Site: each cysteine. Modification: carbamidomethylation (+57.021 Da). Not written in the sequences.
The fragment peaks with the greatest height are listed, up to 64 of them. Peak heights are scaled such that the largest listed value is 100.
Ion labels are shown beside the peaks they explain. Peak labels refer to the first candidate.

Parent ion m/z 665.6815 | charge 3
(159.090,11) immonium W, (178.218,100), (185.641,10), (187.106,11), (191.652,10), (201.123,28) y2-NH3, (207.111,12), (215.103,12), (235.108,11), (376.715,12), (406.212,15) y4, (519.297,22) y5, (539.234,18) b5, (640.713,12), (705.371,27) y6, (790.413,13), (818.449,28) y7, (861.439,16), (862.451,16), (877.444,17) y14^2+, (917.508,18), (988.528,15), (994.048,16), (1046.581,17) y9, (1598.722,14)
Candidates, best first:
1) AVAHCPK[GG]AEVLWLMGAK (prob. 90%)
Modified residues: a diglycine remnant of ubiquitin on K7
Elemental formula: C89H143N25O23S2
Precursor mass error: -0.2 ppm
Matched intensity: 38%
Backbone bonds with an ion: 7 of 16
Protein match: Pre-mRNA-processing factor 6 (PRPF6, O94906)
Protein positions: 600-616
Species: Homo sapiens

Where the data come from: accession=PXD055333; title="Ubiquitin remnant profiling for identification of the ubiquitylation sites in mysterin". The sample comes from Homo sapiens. Sample details: strain: HEK293T; material: cells; genotype: mysterin RING finger mutant (H4014N) overexpression; extract: K-ε-GG ubiquitin remnant peptide enrichment. Protein digestion was performed with trypsin. Acquisition: HCD on Orbitrap Fusion Lumos.